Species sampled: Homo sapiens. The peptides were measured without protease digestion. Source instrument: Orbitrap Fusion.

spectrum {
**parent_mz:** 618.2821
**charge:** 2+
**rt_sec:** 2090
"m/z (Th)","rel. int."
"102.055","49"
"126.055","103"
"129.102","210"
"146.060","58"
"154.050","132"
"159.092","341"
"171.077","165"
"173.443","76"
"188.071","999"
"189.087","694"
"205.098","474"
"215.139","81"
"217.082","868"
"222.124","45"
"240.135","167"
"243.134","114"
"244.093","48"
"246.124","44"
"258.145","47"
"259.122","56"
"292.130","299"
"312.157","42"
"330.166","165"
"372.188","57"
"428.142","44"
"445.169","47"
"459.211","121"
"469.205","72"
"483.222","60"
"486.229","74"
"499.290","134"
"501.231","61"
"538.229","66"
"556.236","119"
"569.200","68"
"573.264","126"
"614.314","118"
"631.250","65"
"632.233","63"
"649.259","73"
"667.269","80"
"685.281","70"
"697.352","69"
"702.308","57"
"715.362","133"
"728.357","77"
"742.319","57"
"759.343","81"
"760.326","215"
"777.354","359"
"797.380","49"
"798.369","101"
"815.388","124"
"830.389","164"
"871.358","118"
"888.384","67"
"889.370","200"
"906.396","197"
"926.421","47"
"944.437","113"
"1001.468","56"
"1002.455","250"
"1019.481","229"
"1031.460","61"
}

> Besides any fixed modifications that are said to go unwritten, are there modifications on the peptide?
None to report.

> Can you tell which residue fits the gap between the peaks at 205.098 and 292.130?
A difference of 87.032 is observed; it matches serine (S), residue mass 87.032.

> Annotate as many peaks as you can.
mz,ion
205.098,y(1)
292.130,y(2)
649.259,y(5)
777.354,y(6)
906.396,y(7)
1019.481,y(8)
217.082,b(2)
330.166,b(3)
459.211,b(4)
715.362,b(6)
830.389,b(7)
944.437,b(8)
1031.460,b(9)
631.250,y(5)-H2O
632.233,y(5)-NH3
759.343,y(6)-H2O
760.326,y(6)-NH3
888.384,y(7)-H2O
889.370,y(7)-NH3
1001.468,y(8)-H2O
1002.455,y(8)-NH3
312.157,b(3)-H2O
697.352,b(6)-H2O
926.421,b(8)-H2O
189.087,a(2)
215.139,int. EL-CO
240.135,int. EK-H2O
243.134,int. EL
244.093,int. QD
258.145,int. EK
372.188,int. KQD
445.169,int. QDNS
486.229,int. KQDN
499.290,int. LEKQ
501.231,int. EKQD
102.055,imm E
159.092,imm W

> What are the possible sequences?
SELEKQDNSW
Estimated probability: 99%
Next best: none close